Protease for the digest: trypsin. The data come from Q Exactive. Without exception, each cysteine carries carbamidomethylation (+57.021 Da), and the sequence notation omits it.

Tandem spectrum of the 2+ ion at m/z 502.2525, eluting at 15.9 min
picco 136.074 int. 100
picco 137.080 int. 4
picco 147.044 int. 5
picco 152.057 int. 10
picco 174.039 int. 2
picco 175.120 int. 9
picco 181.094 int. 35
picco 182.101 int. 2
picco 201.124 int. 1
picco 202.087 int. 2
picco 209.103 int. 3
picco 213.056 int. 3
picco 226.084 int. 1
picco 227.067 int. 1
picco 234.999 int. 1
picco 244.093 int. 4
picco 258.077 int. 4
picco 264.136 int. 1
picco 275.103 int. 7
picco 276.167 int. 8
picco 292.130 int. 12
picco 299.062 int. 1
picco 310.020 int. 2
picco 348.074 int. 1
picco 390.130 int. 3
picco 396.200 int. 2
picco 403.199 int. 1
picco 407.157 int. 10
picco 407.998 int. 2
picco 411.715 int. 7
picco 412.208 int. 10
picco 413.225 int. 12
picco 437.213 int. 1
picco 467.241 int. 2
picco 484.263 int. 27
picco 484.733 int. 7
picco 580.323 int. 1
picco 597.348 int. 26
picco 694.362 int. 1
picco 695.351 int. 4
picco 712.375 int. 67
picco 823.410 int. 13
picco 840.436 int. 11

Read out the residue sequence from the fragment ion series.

Since the precursor at m/z 502.2525 has charge 2+, its neutral mass is 1002.490 Da.

y series, read from the C-terminus, beginning at water plus a proton (19.018):
y1 175.120: +156.102 = R
y2 276.167: +101.047 = T
y3 413.225: +137.058 = H
y4 484.263: +71.038 = A
y5 597.348: +113.085 = L/I
y6 712.375: +115.027 = D
y7 840.436: +128.061 = Q
Whole peptide (MH+) minus the last y ion: 163.06 = Y

b series (read from the N-terminus; start 1.007, a proton):
b2 292.130: +291.123 = a gap, perhaps Q + Y
b3 407.157: +115.027 = D

matched_peptide = YQDIAHTR; calculated_mass = 1002.488 Da. Note that the steps do not separate L from I.

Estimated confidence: 99%
Matched peaks: 136.07 is imm Y | 712.38 is y6 | 484.26 is y4 | 597.35 is y5 | 823.41 is y7-NH3 | 413.23 is y3 | 292.13 is b2 | 840.44 is y7 | 412.21 is y7-NH3^2 | 407.16 is b3 | 175.12 is y1 | 276.17 is y2 | 275.10 is b2-NH3 | 411.72 is y7-H2O^2 | 695.35 is y6-NH3 | 244.09 is internal-QD | 390.13 is b3-NH3 | 209.10 is internal-AH | 396.20 is y3-NH3 | 467.24 is y4-NH3 | 437.21 is internal-DIAH | 580.32 is y5-NH3 | 694.36 is y6-H2O | 264.14 is a2